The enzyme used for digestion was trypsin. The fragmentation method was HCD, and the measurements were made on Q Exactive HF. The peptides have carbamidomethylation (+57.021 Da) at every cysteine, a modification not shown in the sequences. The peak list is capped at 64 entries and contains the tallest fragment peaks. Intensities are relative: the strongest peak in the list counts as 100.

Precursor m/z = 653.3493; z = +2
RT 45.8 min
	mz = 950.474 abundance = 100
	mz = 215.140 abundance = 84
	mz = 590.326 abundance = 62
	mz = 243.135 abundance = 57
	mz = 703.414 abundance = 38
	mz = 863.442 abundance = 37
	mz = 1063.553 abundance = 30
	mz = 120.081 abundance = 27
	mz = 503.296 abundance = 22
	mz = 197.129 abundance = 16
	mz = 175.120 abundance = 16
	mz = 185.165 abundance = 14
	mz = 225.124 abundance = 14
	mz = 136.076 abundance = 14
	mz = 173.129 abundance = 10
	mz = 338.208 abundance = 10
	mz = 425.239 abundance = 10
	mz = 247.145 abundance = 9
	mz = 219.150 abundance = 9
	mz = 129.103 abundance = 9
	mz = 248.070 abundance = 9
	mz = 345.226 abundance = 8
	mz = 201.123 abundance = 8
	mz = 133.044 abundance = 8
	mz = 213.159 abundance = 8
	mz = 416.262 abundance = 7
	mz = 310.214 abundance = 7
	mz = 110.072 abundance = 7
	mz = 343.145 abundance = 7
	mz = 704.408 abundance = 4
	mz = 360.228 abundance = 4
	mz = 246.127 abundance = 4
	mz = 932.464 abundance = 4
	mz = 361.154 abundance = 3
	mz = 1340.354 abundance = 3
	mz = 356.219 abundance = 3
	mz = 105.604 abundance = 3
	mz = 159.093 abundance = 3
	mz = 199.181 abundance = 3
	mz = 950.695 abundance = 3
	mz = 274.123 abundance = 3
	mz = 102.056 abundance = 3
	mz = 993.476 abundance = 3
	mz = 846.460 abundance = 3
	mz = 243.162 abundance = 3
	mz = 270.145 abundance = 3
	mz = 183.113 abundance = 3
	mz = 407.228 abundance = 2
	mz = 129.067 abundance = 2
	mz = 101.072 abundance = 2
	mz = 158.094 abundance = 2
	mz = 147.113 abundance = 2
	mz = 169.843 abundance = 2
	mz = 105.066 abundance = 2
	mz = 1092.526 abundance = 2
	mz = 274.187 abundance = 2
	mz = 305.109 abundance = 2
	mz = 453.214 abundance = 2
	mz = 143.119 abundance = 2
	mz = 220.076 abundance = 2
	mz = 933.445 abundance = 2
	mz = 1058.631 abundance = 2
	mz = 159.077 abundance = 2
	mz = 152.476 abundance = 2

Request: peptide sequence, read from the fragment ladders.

The uncharged mass of the precursor at m/z 653.3493 (2+) is 1304.684 Da.

y ladder as read from the C-terminus, with water plus a proton (19.018) as the base:
y1 175.120: +156.102 = R
y3 345.226: +170.106 = a gap (could be A + V, or G + L/I, in either order)
y4 416.262: +71.036 = A
y5 503.296: +87.034 = S
y6 590.326: +87.030 = S
y7 703.414: +113.088 = L/I
y8 863.442: +160.028 = C(+57.02)
y9 950.474: +87.032 = S
y10 1063.553: +113.079 = L/I
Subtracting the last y ion from MH+: 242.14 = a gap (could be E + L/I, or K + N, in either order)

b ions: N-terminus first, starting mass one proton (1.007):
b2 243.135: +242.128 = a gap (could be E + L/I, or K + N, in either order)
b3 356.219: +113.084 = L/I

That gives <gap 242.128>LSCLSSA<gap 170.106>R; these steps do not settle the rest. L stands for leucine or isoleucine, which have the same mass.

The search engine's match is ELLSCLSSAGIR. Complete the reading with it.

- EL: calculated 242.127, observed 242.128
- GI: calculated 170.106, observed 170.106
The peptide's calculated mass is 1304.676 Da.

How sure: firm, 99%
What each peak is:
| m/z | ion |
|---|---|
| 101.07 | AG-CO internal |
| 102.06 | a1 |
| 129.07 | AG internal |
| 133.04 | Imm-C(cam) |
| 158.09 | y1-NH3 |
| 159.08 | SA internal |
| 173.13 | LS-CO internal |
| 175.12 | y1 |
| 183.11 | LS-H2O internal |
| 201.12 | LS internal |
| 215.14 | a2 |
| 220.08 | SC-CO internal |
| 225.12 | b2-H2O |
| 243.14 | b2 |
| 246.13 | CL-CO internal |
| 248.07 | SC internal |
| 274.12 | CL internal |
| 338.21 | b3-H2O |
| 343.15 | LSC-H2O internal |
| 345.23 | y3 |
| 356.22 | b3 |
| 361.15 | LSC internal |
| 416.26 | y4 |
| 425.24 | b4-H2O |
| 503.30 | y5 |
| 590.33 | y6 |
| 703.41 | y7 |
| 863.44 | y8 |
| 932.46 | y9-H2O |
| 933.45 | y9-NH3 |
| 950.47 | y9 |
| 1063.55 | y10 |